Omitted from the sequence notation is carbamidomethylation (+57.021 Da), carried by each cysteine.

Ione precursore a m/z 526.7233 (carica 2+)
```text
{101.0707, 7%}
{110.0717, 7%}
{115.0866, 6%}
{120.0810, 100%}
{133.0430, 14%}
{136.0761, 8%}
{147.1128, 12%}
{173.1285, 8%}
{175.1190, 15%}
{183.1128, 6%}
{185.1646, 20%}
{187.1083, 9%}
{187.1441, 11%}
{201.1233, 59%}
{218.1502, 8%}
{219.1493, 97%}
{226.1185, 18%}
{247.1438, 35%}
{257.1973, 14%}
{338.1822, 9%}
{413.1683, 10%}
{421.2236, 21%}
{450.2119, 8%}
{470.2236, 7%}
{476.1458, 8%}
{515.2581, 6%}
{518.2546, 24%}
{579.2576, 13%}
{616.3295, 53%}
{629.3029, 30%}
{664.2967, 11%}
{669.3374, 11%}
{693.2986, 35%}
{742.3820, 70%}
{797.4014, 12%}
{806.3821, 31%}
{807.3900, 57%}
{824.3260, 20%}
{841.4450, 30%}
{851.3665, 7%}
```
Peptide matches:
1) DLCEDAMAK 90%
Modifications: only the fixed ones | Calculated monoisotopic mass: 1051.4314 Da | Mass error: +0.6 ppm | Bonds covered: 4 of 8 | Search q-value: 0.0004 | Neutral mass: 1051.432 Da
Assignments: [(147.1128, "y1"), (218.1502, "y2"), (664.2967, "y6"), (824.3260, "y7"), (201.1233, "a2"), (133.0430, "C(cam) immonium")]

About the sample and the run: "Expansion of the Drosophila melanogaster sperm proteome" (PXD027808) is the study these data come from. The sample material stems from Drosophila melanogaster. Sample conditions: strain: w1118; material: sperm from seminal vesicles; time: 7 days old; medium: cornmeal medium. The peptides result from digestion with trypsin. Measurements were performed with Q Exactive as the instrument.